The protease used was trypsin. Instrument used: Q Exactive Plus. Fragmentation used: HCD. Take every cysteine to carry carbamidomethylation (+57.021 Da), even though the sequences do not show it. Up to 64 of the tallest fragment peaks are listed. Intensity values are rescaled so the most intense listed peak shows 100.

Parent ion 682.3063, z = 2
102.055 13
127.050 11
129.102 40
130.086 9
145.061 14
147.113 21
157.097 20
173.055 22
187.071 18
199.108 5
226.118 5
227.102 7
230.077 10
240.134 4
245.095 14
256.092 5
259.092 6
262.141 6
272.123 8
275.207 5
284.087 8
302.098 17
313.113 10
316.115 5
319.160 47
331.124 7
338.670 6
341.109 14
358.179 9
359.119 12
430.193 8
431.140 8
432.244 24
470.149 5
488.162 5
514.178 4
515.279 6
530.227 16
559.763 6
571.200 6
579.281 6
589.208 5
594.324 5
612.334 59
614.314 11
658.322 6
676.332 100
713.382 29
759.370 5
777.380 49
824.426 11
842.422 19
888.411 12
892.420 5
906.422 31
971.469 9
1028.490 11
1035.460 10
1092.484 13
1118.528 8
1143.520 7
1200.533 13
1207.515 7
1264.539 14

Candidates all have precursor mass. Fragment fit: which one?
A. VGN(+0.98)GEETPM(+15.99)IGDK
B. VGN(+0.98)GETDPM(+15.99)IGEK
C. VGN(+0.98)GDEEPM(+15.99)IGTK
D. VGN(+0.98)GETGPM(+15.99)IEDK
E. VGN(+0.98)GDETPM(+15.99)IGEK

Option: A; peptide: VGN(+0.98)GEETPM(+15.99)IGDK.

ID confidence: confident, 99%
Ion assignments: 102.055 Imm-E | 129.102 a2 | 130.086 y1-NH3 | 145.061 internal-GN(+0.98)-CO | 147.113 y1 | 157.097 b2 | 173.055 internal-GN(+0.98) | 187.071 internal-GE | 199.108 internal-TP | 230.077 internal-GN(+0.98)G | 245.095 internal-PM(+15.99) | 259.092 internal-EE | 262.141 y2 | 272.123 b3 | 284.087 internal-N(+0.98)GE-H2O | 302.098 internal-N(+0.98)GE | 316.115 internal-GEE | 319.160 y3 | 338.670 y6^2+ | 358.179 internal-PM(+15.99)I | 359.119 internal-GN(+0.98)GE | 431.140 internal-N(+0.98)GEE | 432.244 y4 | 515.279 y5-CH4SO | 530.227 internal-PM(+15.99)IGD | 579.281 y5 | 612.334 y6-CH4SO | 658.322 y6-H2O | 676.332 y6 | 713.382 y7-CH4SO | 759.370 y7-H2O | 777.380 y7 | 842.422 y8-CH4SO | 888.411 y8-H2O | 906.422 y8 | 971.469 y9-CH4SO | 1028.490 y10-CH4SO | 1035.460 y9 | 1092.484 y10 | 1143.520 y11-CH4SO | 1200.533 y12-CH4SO | 1207.515 y11 | 1264.539 y12